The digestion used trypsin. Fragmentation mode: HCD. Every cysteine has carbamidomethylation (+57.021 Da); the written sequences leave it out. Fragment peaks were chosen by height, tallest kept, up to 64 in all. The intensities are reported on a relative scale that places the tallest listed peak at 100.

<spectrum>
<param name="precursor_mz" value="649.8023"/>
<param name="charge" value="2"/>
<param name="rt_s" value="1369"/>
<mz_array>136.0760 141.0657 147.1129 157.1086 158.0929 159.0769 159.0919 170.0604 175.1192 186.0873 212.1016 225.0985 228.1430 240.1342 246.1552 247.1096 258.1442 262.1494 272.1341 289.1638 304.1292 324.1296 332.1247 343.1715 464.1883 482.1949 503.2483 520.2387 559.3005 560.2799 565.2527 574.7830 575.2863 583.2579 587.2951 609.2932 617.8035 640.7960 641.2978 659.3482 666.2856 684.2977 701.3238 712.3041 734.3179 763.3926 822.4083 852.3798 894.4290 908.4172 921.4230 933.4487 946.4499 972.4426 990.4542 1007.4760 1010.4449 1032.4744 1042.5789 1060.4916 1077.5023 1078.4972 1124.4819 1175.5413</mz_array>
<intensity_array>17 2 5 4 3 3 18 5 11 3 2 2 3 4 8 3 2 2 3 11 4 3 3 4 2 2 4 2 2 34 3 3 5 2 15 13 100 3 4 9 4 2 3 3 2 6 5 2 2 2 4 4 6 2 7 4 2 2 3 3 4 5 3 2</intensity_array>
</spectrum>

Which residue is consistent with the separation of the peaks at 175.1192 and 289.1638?
A gap of 114.0446 fits asparagine (N), residue mass 114.0429.

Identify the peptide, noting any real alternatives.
{"RAPFDM(ox)FENR": "confident, 99%"}

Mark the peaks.
617.8035 -> prec-CH4SO++ | 587.2951 -> b5 | 175.1192 -> y1 | 289.1638 -> y2 | 1078.4972 -> y9-CH4SO | 641.2978 -> prec-NH3++ | 157.1086 -> y1-H2O | 712.3041 -> y5 | 272.1341 -> y2-NH3 | 228.1430 -> b2 | 640.7960 -> prec-H2O++ | 1124.4819 -> b9 | 158.0929 -> y1-NH3 | 1060.4916 -> b9-CH4SO | 1010.4449 -> b8 | 559.3005 -> a5 | 734.3179 -> b6

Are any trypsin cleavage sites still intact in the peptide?
Missed cleavage count: 1; located after R1.

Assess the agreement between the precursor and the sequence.
The error is +2.1 ppm relative to the theoretical m/z of 649.8010.

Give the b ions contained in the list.
b2, b5, b6, b8 and b9.

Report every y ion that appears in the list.
y1, y2 and y5.